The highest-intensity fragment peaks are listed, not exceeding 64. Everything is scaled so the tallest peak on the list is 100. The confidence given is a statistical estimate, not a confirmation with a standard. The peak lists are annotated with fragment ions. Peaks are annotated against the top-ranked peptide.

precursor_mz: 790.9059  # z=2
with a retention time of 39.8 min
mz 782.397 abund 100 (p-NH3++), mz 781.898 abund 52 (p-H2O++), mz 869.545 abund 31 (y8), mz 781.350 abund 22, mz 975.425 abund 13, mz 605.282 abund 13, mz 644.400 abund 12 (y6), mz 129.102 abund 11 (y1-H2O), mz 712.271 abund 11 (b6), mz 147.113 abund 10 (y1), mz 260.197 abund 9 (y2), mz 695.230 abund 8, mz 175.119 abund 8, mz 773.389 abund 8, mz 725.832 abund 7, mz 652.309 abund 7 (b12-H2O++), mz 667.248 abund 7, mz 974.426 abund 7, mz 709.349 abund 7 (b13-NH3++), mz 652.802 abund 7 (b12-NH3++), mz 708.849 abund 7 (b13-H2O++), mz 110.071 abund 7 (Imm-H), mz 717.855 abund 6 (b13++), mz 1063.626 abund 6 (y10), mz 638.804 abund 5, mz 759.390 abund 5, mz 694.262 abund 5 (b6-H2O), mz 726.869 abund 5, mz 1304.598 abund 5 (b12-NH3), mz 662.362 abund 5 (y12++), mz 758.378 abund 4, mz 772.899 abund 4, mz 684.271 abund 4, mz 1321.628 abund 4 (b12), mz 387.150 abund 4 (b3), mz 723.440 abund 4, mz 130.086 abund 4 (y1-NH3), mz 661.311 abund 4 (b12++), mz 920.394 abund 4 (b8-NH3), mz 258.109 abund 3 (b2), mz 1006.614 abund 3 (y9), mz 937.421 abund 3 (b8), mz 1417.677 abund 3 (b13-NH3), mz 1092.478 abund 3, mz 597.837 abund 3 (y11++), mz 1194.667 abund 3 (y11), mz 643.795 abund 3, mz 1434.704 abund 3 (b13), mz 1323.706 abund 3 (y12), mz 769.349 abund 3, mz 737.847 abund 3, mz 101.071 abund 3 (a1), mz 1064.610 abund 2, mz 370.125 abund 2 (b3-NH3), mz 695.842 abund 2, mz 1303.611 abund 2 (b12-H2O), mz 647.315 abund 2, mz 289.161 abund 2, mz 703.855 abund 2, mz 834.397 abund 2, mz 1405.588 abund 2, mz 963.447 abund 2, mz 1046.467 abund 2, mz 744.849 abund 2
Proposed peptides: {"QEEMGHPKPSSIIK": "very strong"}
Modifications: none
Calculated monoisotopic mass: 1579.8028 Da
Bond coverage: 8 of 13
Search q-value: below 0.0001
Precursor neutral mass: 1579.797 Da

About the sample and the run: Digestion: trypsin. Spectra were acquired by HCD fragmentation; the instrument was Orbitrap Exploris 480.